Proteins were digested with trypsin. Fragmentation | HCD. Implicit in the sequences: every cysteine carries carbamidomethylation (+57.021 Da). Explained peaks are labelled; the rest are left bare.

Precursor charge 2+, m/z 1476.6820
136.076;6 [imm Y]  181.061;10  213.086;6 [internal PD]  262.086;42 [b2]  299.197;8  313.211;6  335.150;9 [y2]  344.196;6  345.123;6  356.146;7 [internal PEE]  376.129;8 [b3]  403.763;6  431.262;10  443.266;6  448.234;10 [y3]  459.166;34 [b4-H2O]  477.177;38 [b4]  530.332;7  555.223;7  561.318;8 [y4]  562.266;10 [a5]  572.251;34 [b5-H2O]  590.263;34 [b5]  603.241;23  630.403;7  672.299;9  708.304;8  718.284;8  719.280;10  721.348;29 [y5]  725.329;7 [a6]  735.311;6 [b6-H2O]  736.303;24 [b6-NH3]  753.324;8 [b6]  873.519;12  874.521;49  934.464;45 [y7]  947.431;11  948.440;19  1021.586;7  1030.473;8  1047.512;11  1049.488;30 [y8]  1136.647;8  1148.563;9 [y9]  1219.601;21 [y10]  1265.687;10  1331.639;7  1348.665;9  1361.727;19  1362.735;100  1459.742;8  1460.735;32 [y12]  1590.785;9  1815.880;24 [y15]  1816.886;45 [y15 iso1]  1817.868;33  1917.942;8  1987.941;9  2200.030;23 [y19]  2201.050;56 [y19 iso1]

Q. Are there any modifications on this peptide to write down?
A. Yes, specifically oxidation on M2.

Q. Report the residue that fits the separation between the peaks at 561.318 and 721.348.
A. Gap of 160.030 observed, consistent with residue mass 160.031 for cysteine (C) with carbamidomethylation.

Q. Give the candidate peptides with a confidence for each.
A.
- NM(ox)NTLYPDATPEELQAVDNVCIICR | almost certain

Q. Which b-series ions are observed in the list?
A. b2, b3, b4, b5 and b6.